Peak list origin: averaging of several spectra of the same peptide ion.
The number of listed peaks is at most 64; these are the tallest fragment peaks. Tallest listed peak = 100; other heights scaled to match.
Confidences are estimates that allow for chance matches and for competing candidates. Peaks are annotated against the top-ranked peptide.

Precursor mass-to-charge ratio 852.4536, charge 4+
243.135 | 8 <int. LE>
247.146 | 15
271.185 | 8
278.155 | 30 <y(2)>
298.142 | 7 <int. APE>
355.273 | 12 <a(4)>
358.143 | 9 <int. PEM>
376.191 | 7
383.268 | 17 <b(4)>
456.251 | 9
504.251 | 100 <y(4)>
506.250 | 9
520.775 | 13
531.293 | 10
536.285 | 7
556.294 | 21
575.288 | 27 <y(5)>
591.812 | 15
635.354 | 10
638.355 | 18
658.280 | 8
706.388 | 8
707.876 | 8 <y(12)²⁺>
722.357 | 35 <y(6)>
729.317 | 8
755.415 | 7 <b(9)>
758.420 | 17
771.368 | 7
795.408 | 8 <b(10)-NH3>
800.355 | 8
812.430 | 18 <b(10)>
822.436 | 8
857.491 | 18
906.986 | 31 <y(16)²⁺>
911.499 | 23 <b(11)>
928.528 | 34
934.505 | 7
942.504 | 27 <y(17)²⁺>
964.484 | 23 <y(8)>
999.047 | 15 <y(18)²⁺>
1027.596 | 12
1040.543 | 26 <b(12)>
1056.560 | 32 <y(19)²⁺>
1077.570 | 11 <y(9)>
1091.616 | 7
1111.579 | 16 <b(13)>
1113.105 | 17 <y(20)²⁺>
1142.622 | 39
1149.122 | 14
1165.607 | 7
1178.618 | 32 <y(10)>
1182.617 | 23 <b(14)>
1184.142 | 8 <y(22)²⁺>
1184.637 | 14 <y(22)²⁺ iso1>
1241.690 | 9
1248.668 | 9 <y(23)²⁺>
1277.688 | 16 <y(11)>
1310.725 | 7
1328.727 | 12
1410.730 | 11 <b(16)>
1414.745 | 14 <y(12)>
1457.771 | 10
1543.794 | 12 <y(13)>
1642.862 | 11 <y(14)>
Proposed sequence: VAVIGGGNSGVEAAIDLAGIVEHVTLLEFAPEMK - very strong
Modified residues: none; Chemical formula: C152H248N38O48S; Monoisotopic mass: 3405.7854 Da; Protein match: Alkyl hydroperoxide reductase subunit F (ahpF, P35340)

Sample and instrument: Organism: Escherichia coli. These are HCD spectra.